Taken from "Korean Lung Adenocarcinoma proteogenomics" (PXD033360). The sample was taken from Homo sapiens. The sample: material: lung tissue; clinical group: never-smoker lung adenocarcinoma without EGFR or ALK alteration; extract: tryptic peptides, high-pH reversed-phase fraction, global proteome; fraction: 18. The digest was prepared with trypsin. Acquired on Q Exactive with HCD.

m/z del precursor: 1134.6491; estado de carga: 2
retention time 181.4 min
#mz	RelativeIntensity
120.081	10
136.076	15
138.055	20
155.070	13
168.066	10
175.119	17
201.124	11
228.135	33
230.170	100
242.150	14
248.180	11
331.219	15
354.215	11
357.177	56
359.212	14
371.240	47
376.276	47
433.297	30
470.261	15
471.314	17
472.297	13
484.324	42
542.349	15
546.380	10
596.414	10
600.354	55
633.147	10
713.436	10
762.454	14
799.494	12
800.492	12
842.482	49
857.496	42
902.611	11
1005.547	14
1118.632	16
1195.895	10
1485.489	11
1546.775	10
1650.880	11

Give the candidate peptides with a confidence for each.
(+229.16)-ELQLEYLLGAFESLGK(+229.16)
Conf.: secure, 99%

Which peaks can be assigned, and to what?
120.081 → imm(F)
136.076 → imm(Y)
230.170 → whole tag
242.150 → int LGA
331.219 → a1
359.212 → b1
376.276 → y1
433.297 → y2
472.297 → b2
546.380 → y3
600.354 → b3
713.436 → b4
762.454 → y5
842.482 → b5
1005.547 → b6
1118.632 → b7